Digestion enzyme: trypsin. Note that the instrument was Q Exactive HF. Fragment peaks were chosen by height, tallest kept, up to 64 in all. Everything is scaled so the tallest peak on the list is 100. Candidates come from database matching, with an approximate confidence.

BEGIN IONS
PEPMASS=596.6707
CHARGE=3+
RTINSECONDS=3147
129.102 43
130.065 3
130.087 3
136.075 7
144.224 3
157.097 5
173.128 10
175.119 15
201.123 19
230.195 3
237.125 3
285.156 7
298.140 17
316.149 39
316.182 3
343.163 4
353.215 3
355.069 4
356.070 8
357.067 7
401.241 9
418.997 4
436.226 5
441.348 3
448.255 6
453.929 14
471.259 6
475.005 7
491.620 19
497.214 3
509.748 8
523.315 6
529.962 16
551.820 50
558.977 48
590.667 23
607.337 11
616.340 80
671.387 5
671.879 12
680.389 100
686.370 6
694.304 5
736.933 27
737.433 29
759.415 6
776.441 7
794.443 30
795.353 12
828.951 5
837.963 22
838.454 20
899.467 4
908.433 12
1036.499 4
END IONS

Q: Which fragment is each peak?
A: 173.128 (a2+), 175.119 (y1+), 201.123 (b2+), 298.140 (b3-H2O+), 316.149 (b3+), 343.163 (int(EGGV)), 491.620 (y14+++), 523.315 (y10++), 529.962 (y15+++), 551.820 (y11++), 558.977 (y16+++), 590.667 (p-H2O+++), 607.337 (y12-H2O++), 616.340 (y12++), 671.387 (y13-H2O++), 671.879 (y13-NH3++), 680.389 (y13++), 686.370 (b6+), 736.933 (y14++), 737.433 (y14++ M+1), 759.415 (y7-NH3+), 776.441 (y7+), 794.443 (y15++), 828.951 (y16-H2O++), 837.963 (y16++)

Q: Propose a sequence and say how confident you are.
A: LSDIKEGGVIGTSSLRR (0.99)
Likely also present: GVQLTEEGMTK, charge 2, m/z 596.80; its peaks: 157.097 (b2+), 285.156 (b3+), 694.304 (y6+), 795.353 (y7+), 908.433 (y8+), 1036.499 (y9+)